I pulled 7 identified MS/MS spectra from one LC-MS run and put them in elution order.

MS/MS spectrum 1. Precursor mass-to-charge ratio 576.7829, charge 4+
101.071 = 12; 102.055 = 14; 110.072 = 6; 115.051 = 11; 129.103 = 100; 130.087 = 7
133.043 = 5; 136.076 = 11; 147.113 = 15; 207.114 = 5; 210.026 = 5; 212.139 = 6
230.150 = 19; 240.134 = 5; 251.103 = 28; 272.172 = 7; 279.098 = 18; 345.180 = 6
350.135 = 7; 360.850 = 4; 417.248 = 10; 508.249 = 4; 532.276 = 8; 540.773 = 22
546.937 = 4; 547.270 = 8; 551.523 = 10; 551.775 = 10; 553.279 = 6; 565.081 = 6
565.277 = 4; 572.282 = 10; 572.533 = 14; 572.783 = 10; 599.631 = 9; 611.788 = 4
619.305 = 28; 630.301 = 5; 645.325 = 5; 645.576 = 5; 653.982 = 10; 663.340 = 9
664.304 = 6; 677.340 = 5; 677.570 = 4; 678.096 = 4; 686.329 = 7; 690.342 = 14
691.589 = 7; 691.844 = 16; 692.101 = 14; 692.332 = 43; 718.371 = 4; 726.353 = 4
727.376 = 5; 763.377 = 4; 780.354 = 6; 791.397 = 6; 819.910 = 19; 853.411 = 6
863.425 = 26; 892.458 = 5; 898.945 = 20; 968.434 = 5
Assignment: TKDYASGGAQKTKDYASDAAQK, 99%
Theoretical neutral mass: 2303.1030 Da
Peak labels: 101.071 (imm. Q); 115.051 (int. GG); 129.103 (y1-H2O); 130.087 (y1-NH3); 136.076 (imm. Y); 147.113 (y1); 212.139 (b2-H2O); 230.150 (b2); 251.103 (int. DY-CO); 279.098 (int. DY); 345.180 (b3); 350.135 (int. DYA); 417.248 (y4); 508.249 (b4); 532.276 (y5); 546.937 (y16(3+)); 547.270 (y16(3+) iso1); 551.523 (y21(4+)); 551.775 (y21(4+) iso1); 572.282 (parent-H2O(4+)); 572.533 (parent-NH3(4+)); 572.783 (parent-NH3(4+) iso1); 599.631 (y18(3+)); 619.305 (y6); 653.982 (y19(3+)); 663.340 (y12(2+)); 690.342 (y7); 692.332 (y20(3+)); 718.371 (y13-H2O(2+)); 726.353 (b14(2+)); 727.376 (y13(2+)); 780.354 (b8); 791.397 (y15(2+)); 819.910 (y16(2+)); 853.411 (y8); 863.425 (y17(2+)); 898.945 (y18(2+)); 968.434 (y9)

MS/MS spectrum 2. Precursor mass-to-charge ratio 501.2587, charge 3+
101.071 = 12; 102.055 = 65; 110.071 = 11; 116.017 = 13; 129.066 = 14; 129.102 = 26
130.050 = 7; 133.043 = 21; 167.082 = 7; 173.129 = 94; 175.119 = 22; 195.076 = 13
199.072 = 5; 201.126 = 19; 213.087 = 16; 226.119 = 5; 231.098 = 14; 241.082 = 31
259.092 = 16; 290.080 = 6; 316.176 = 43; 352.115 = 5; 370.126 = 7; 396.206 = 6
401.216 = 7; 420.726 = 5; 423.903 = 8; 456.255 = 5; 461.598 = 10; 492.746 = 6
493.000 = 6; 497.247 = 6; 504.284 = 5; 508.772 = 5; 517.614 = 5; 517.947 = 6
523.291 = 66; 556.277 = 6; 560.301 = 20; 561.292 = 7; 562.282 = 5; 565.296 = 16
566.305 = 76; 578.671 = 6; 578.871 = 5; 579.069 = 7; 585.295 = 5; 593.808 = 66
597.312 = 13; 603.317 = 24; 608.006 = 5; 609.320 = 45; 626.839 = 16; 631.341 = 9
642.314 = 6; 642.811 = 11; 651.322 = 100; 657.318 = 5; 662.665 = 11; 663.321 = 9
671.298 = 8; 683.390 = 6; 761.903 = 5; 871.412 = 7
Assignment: TVDGPSAKDWRGGR, 90%
Theoretical neutral mass: 1500.7433 Da
Peak labels: 173.129 (a2); 175.119 (y1); 201.126 (b2); 316.176 (y5(2+)); 396.206 (y11(3+)); 565.296 (y10(2+)); 585.295 (y11-NH3(2+)); 593.808 (y11(2+)); 631.341 (y5); 642.314 (y12-H2O(2+)); 642.811 (y12-NH3(2+)); 651.322 (y12(2+)); 871.412 (b9)

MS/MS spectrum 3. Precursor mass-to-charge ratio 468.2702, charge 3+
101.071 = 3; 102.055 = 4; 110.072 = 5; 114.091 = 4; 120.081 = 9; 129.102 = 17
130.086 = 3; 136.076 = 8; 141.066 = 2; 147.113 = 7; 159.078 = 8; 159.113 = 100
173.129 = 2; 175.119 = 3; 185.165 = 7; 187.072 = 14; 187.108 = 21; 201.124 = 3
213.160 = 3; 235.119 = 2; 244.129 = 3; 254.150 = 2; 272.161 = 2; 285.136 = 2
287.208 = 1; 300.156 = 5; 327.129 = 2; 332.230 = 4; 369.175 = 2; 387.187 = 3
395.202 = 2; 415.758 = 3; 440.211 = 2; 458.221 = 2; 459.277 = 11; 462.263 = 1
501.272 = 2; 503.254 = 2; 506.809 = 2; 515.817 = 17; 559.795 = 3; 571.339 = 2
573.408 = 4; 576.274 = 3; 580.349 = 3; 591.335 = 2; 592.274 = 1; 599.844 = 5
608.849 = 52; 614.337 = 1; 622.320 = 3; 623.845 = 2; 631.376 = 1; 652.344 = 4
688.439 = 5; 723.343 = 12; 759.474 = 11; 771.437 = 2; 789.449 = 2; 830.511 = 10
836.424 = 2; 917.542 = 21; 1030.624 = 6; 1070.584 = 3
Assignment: SVGELSAADLKGKK, 99%
Theoretical neutral mass: 1401.7827 Da
Peak labels: 102.055 (imm. E); 129.102 (y1-H2O); 130.086 (y1-NH3); 141.066 (int. SA-H2O); 147.113 (y1); 159.078 (int. SA); 159.113 (a2); 173.129 (int. LS-CO); 187.072 (int. GE); 187.108 (b2); 201.124 (int. LS); 244.129 (b3); 254.150 (int. LSA-H2O); 272.161 (int. LSA); 287.208 (y5(2+)); 300.156 (int. GEL); 332.230 (y3); 387.187 (int. GELS); 415.758 (y8(2+)); 459.277 (y9(2+)); 462.263 (parent-H2O(3+)); 506.809 (y10-H2O(2+)); 515.817 (y10(2+)); 571.339 (y11-H2O(2+)); 573.408 (y5); 599.844 (y12-H2O(2+)); 608.849 (y12(2+)); 688.439 (y6); 759.474 (y7); 830.511 (y8); 917.542 (y9); 1030.624 (y10)

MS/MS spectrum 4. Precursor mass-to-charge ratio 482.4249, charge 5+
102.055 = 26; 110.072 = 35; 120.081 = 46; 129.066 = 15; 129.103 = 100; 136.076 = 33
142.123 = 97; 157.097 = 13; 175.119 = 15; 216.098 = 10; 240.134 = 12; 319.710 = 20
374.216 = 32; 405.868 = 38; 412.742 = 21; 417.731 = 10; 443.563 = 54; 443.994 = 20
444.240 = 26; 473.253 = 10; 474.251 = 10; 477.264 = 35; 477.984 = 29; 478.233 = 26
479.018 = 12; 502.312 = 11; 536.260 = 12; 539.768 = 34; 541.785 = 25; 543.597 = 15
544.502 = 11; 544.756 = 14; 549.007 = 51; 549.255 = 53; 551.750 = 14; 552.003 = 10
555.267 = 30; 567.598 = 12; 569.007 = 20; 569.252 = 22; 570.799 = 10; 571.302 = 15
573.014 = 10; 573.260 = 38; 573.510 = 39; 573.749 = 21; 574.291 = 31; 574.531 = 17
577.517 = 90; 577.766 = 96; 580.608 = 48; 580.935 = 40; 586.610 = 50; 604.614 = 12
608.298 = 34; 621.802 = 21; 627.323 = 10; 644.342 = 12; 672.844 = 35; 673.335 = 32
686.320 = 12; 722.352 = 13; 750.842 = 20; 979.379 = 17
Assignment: TNERDEGYDLHDEANFKQAR, 99%
Theoretical neutral mass: 2407.0789 Da
Peak labels: 102.055 (imm. E); 110.072 (imm. H); 120.081 (imm. F); 136.076 (imm. Y); 175.119 (y1); 216.098 (b2); 374.216 (y3); 405.868 (y10(3+)); 417.731 (y7(2+)); 443.563 (y11(3+)); 473.253 (y8-H2O(2+)); 479.018 (parent-NH3(5+)); 502.312 (y4); 536.260 (y13(3+)); 539.768 (y9(2+)); 555.267 (y14(3+)); 608.298 (y10(2+)); 722.352 (y12(2+))

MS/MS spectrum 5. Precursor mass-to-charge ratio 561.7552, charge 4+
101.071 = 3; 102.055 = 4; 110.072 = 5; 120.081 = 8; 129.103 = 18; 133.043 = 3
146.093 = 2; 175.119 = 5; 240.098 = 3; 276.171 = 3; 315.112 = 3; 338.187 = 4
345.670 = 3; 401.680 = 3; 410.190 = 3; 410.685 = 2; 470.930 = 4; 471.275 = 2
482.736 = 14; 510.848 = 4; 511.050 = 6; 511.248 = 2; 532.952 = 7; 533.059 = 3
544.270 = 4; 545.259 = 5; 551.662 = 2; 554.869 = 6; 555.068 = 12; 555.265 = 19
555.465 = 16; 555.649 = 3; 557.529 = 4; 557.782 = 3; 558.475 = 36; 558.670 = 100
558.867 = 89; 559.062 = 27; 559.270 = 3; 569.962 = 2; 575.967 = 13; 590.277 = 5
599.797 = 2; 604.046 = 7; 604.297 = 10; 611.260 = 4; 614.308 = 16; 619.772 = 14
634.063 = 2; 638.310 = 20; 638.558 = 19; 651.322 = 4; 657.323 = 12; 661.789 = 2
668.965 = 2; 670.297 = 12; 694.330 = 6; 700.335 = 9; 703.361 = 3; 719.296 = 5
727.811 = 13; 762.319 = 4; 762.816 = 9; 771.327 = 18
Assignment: FKGPC(cam)LSDTNC(cam)GSVC(cam)RTER, 99%
Theoretical neutral mass: 2242.9882 Da
Peak labels: 102.055 (imm. E); 120.081 (imm. F); 133.043 (imm. C(cam)); 175.119 (y1); 276.171 (b2); 482.736 (y8(2+)); 590.277 (b5); 611.260 (y10-NH3(2+)); 619.772 (y10(2+)); 661.789 (y11-NH3(2+)); 670.297 (y11(2+)); 703.361 (b6); 719.296 (y12-NH3(2+)); 727.811 (y12(2+)); 762.816 (y13-NH3(2+)); 771.327 (y13(2+))

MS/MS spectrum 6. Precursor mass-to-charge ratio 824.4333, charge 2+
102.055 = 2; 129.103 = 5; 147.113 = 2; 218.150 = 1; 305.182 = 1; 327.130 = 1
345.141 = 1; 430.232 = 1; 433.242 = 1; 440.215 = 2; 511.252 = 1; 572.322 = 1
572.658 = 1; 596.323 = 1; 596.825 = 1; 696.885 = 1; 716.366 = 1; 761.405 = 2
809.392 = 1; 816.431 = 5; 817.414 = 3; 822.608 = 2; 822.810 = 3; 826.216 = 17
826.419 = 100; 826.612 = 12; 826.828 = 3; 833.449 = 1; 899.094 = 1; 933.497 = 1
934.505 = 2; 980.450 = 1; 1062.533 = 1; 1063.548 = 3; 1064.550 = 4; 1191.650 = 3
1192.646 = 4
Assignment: AGESIKETATNIGASAK, 90%
Theoretical neutral mass: 1646.8475 Da
Peak labels: 102.055 (imm. E); 129.103 (y1-H2O); 147.113 (y1); 218.150 (y2); 305.182 (y3); 327.130 (b4-H2O); 345.141 (b4); 433.242 (y5); 440.215 (b5-H2O); 761.405 (y8); 933.497 (y10); 1062.533 (y11)

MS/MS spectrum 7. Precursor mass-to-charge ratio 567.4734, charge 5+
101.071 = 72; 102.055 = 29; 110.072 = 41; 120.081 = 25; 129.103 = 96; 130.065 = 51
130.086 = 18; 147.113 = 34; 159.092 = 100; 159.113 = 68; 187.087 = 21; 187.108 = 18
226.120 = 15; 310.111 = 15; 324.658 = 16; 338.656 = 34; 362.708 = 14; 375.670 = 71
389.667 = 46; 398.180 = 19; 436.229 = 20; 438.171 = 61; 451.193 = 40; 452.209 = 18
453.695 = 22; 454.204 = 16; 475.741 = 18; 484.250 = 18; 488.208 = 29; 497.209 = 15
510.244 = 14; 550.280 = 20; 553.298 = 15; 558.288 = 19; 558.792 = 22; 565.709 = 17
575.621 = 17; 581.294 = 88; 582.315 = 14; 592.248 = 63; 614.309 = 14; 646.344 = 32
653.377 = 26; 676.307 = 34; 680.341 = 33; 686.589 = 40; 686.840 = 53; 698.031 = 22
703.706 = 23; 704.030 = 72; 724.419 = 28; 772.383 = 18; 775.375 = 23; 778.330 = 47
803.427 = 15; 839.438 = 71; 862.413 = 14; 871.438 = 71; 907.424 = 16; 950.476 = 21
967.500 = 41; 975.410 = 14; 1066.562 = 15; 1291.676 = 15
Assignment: DGHQPGWQSVPTHDPQVQDAANHAIK, 99%
Theoretical neutral mass: 2832.3328 Da
Peak labels: 101.071 (imm. Q); 110.072 (imm. H); 129.103 (y1-H2O); 130.086 (y1-NH3); 147.113 (y1); 159.092 (imm. W); 159.113 (int. SV-CO); 187.108 (int. SV); 226.120 (int. QP); 310.111 (b3); 362.708 (y7(2+)); 389.667 (b7(2+)); 436.229 (int. NHAI); 438.171 (b4); 451.193 (int. PTHD); 453.695 (b8(2+)); 475.741 (y9-NH3(2+)); 484.250 (y9(2+)); 488.208 (b9-H2O(2+)); 497.209 (b9(2+)); 581.294 (y16(3+)); 592.248 (b6); 614.309 (y17(3+)); 646.344 (y12(2+)); 653.377 (y6); 676.307 (int. PTHDPQ); 724.419 (y7); 772.383 (y14(2+)); 778.330 (b7); 839.438 (y8); 862.413 (y16-H2O(2+)); 871.438 (y16(2+)); 950.476 (y9-NH3); 967.500 (y9); 975.410 (b9-H2O); 1066.562 (y10); 1291.676 (y12)

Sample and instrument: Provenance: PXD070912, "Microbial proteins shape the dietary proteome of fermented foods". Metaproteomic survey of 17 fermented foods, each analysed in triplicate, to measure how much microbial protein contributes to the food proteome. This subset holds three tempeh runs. Sample details: material: tempeh; extract: SDS lysate, S-Trap tryptic peptides. Proteins were cut into peptides with trypsin. Fragmentation by HCD; spectra measured on Orbitrap Exploris 480.